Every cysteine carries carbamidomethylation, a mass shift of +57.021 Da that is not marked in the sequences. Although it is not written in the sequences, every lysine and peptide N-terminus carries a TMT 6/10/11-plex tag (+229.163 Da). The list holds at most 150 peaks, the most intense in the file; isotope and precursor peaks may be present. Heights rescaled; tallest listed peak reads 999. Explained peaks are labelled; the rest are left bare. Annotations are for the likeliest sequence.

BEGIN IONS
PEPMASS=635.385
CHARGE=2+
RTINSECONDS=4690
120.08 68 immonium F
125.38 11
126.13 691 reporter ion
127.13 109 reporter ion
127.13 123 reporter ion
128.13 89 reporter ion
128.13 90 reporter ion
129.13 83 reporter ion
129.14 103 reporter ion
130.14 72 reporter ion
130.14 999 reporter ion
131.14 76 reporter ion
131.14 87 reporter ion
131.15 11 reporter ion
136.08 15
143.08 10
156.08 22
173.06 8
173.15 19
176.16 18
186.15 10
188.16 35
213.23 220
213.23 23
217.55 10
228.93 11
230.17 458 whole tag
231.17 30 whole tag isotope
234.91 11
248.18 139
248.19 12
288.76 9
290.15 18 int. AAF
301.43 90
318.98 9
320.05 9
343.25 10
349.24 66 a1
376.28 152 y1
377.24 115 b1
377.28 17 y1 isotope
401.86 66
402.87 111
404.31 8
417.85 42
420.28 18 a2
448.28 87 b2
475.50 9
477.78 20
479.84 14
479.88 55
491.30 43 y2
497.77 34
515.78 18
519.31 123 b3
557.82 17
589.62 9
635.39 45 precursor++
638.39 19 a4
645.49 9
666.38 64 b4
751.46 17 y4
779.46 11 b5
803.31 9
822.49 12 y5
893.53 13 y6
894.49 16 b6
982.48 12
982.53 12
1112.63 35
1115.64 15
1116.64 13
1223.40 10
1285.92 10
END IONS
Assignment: FAAFIDK (confident, 99%)
Mods: only the fixed ones | Theoretical neutral mass: 1268.7535 Da | Bond coverage: 6 of 6 | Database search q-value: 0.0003 | Residues the ladder does not order: none

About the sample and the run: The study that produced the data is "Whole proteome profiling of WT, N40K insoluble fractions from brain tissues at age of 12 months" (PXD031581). organism=Mus musculus. Sample conditions: run type: fraction series; material: hippocampus; time: 12 months of age; extract: RIPA-insoluble fraction (8 M urea, 2% SDS); tmt mix: wild type and N40K transgenic; fraction: 34. The peptides result from digestion with trypsin. Recorded with HCD fragmentation (instrument: Q Exactive HF).